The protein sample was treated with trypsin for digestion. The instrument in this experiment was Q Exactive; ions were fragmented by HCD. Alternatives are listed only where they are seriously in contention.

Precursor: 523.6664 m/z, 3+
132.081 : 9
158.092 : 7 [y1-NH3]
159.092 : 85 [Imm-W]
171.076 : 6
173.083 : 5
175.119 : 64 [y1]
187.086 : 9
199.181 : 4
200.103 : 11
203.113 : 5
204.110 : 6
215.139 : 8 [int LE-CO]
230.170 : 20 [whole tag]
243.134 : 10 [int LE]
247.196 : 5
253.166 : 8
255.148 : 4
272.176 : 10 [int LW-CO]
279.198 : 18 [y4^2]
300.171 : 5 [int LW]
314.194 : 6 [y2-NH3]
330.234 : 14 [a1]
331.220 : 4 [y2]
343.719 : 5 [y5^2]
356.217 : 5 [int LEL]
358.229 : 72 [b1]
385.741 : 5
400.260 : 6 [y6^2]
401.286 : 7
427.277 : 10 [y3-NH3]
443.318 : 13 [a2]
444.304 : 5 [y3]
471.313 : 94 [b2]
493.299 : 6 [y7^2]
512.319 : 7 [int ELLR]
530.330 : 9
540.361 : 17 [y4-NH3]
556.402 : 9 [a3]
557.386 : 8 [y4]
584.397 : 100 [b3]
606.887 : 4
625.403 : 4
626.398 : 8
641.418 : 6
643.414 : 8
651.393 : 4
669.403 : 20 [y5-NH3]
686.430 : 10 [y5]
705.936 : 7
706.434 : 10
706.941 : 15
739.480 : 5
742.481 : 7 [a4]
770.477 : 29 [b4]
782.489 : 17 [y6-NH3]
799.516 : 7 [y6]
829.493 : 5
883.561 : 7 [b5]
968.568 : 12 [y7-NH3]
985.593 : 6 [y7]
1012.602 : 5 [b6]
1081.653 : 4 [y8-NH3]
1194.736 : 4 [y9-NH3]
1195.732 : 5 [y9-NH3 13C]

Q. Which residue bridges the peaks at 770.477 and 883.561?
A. The gap comes to 113.084. The residue that fits is leucine or isoleucine (L/I), residue mass 113.084.

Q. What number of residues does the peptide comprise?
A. Number of residues: 10.

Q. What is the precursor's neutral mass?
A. Computed: 1567.977 Da. Method: (m/z − 1.00728) × 3.

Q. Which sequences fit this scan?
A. (tmt)-QLLWLELLRR
Match probability: 0.99
Close rivals: none

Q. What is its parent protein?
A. Proline dehydrogenase 1, mitochondrial (PRODH, O43272), residues 580 to 589.

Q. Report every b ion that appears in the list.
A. b1, b2, b3, b4, b5 and b6.